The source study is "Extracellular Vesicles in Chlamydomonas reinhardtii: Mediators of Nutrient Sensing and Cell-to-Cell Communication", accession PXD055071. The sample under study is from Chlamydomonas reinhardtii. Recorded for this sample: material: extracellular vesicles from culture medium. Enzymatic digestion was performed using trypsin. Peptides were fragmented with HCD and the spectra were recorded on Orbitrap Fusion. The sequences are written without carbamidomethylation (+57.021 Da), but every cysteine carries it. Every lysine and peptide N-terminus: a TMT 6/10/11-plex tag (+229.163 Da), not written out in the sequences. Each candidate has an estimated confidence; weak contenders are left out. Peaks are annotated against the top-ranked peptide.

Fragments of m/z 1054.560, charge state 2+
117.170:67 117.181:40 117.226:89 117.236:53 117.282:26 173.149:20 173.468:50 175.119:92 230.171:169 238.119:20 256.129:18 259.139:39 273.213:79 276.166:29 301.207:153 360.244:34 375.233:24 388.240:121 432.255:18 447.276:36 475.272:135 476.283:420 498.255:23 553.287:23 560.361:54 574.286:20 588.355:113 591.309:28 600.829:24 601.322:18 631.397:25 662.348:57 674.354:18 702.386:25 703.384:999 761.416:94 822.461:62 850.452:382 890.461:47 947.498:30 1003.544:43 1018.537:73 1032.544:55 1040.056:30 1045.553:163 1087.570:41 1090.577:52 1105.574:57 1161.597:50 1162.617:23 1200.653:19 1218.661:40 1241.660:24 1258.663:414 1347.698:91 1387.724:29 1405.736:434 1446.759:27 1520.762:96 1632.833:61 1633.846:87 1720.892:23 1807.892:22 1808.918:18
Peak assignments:
175.119	y1
230.171	intact tag
238.119	PAS-18 internal
256.129	PAS internal
259.139	y2-17
273.213	a1
276.166	y2
301.207	b1
360.244	a2
375.233	y3
388.240	b2
447.276	a3
475.272	b3
476.283	y4
498.255	PASLE internal
560.361	a4
574.286	y5-17
588.355	b4
591.309	y5
662.348	y6
703.384	b5
761.416	y7
822.461	a6
850.452	b6
890.461	y8
947.498	b7
1003.544	y9
1018.537	b8
1045.553	precursor-18^2
1087.570	b9-18
1090.577	y10
1105.574	b9
1200.653	b10-18
1218.661	b10
1258.663	y12
1347.698	b11
1387.724	y13-18
1405.736	y13
1446.759	b12
1520.762	y14
1632.833	b14
1633.846	y15
1720.892	y16
1807.892	y17
Proposed sequence: ASSLDFPASLEVADTVTR
Est. probability: 99%
Other contenders: n/a
Formula: C89[13C]4H151N22[15N]O32
Monoisotopic mass: 2107.1000 Da
Bonds covered: 17 of 17
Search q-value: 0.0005
Neutral mass: 2107.105 Da
Residues the ladder does not order: none